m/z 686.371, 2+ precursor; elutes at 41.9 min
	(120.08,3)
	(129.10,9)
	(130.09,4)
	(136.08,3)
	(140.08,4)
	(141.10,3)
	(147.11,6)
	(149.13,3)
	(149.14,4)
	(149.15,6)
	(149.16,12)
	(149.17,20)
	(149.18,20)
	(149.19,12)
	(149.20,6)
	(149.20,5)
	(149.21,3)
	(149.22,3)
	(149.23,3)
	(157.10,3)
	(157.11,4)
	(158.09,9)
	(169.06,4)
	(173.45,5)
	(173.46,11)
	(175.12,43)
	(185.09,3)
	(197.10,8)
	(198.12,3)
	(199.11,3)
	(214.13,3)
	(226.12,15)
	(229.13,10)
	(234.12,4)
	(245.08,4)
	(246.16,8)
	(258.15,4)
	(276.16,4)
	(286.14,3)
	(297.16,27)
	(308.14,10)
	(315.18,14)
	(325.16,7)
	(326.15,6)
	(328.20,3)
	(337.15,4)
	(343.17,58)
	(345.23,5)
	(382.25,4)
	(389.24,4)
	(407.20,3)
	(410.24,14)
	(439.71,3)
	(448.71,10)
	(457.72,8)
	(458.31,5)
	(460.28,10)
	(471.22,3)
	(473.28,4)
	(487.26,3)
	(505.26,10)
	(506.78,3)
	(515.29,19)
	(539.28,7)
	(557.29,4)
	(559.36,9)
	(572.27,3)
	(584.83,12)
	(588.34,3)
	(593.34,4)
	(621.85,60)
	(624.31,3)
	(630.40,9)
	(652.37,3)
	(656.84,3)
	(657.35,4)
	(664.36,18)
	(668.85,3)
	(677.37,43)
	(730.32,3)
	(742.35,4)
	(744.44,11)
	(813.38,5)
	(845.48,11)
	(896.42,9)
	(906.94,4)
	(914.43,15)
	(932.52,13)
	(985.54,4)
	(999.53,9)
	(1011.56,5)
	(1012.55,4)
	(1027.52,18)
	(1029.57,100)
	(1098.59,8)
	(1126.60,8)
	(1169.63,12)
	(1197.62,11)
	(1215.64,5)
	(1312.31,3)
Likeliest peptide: EGRPSTNATLVAR
Estimated probability: 0.99
Could also be: none in contention
Formula: C56H98N20O20
Theoretical neutral mass: 1370.7266 Da
Intensity explained: 65%
Bond coverage: 12 of 12
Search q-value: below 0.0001
From protein: Polyribonucleotide nucleotidyltransferase (pnp, Q8RIA1)
Position in protein: 85-97
Taxon: Fusobacterium nucleatum
Precursor neutral mass: 1370.727 Da
Marked peaks:
* 175.12 = y1
* 246.16 = y2
* 345.23 = y3
* 458.31 = y4
* 559.36 = y5
* 630.40 = y6
* 744.44 = y7
* 845.48 = y8
* 932.52 = y9
* 1029.57 = y10
* 515.29 = y10(2+)
* 593.34 = y11(2+)
* 621.85 = y12(2+)
* 343.17 = b3
* 742.35 = b7
* 813.38 = b8
* 407.20 = b8(2+)
* 914.43 = b9
* 457.72 = b9(2+)
* 1027.52 = b10
* 1126.60 = b11
* 1197.62 = b12
* 157.11 = y1-H2O
* 158.09 = y1-NH3
* 229.13 = y2-NH3
* 328.20 = y3-NH3
* 1011.56 = y10-H2O
* 1012.55 = y10-NH3
* 506.78 = y10-NH3(2+)
* 584.83 = y11-NH3(2+)
* 169.06 = b2-H2O
* 325.16 = b3-H2O
* 326.15 = b3-NH3
* 896.42 = b9-H2O
* 448.71 = b9-H2O(2+)
* 505.26 = b10-H2O(2+)
* 315.18 = a3
* 999.53 = a10
* 1098.59 = a11
* 1169.63 = a12
* 677.37 = prec-H2O(2+)
* 157.10 = internal PS-CO
* 185.09 = internal PS
* 214.13 = internal GR
* 286.14 = internal PST
* 572.27 = internal PSTNAT

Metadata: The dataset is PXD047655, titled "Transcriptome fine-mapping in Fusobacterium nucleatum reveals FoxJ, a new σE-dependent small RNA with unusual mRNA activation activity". Species: Fusobacterium nucleatum subsp. nucleatum ATCC 23726. Sample details: strain: ATCC 23726; material: cells; genome: NZ_CP028109.1. Proteins were proteolysed with trypsin. Note that the data were acquired on Orbitrap Fusion with HCD fragmentation.